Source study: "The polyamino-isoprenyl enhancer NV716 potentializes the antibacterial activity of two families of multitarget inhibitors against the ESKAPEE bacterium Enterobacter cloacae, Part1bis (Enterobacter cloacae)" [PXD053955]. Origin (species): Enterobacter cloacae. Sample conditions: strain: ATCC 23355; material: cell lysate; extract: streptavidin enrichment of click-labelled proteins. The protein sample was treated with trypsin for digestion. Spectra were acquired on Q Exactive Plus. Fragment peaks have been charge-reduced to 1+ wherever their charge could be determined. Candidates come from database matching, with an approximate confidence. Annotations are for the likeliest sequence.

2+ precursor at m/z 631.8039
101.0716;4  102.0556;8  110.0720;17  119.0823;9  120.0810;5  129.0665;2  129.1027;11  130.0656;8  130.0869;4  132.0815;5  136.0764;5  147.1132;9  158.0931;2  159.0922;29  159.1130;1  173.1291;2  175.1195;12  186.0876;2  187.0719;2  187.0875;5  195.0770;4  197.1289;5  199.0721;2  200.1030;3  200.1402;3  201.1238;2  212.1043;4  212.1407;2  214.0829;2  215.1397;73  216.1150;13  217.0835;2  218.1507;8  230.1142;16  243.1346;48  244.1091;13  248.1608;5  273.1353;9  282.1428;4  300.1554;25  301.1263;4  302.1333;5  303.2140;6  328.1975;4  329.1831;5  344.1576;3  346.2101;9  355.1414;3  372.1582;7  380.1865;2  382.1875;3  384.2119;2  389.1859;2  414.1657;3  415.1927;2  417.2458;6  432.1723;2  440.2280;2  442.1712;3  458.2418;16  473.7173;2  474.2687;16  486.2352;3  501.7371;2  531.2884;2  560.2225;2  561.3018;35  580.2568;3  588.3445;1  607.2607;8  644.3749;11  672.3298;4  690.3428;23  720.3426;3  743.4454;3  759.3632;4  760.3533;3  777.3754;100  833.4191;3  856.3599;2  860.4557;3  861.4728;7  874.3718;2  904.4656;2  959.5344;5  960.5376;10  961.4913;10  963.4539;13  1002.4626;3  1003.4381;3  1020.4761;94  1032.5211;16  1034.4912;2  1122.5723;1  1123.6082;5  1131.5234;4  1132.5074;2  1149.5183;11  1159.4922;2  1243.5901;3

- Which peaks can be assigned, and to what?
  immonium Q = 101.07; immonium E = 102.06; int GA = 129.07; y1-H2O = 129.10; y1-NH3 = 130.09; y1 = 147.11; immonium W = 159.09; int EG = 187.07; int SE-H2O = 199.07; int AQ = 200.10; y2-H2O = 200.14; y2-NH3 = 201.12; a2 = 215.14; int GW-CO = 216.12; int SE = 217.08; y2 = 218.15; b2 = 243.13; int GW = 244.11; b3-H2O = 282.14; b3 = 300.16; y3-H2O = 328.20; y3-NH3 = 329.18; int SGAQ = 344.16; y3 = 346.21; y8-H2O(2+) = 380.19; y4 = 417.25; a4 = 458.24; y9-NH3(2+) = 473.72; y5 = 474.27; b4 = 486.24; y10-H2O(2+) = 501.74; y6 = 561.30; y7-H2O = 672.33; y7 = 690.34; y8-H2O = 759.36; y8-NH3 = 760.35; y8 = 777.38; y9 = 963.45; y10-H2O = 1002.46; y10 = 1020.48; y11 = 1149.52

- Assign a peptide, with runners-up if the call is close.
  * LEGWSESGAQAK (firm, 99%)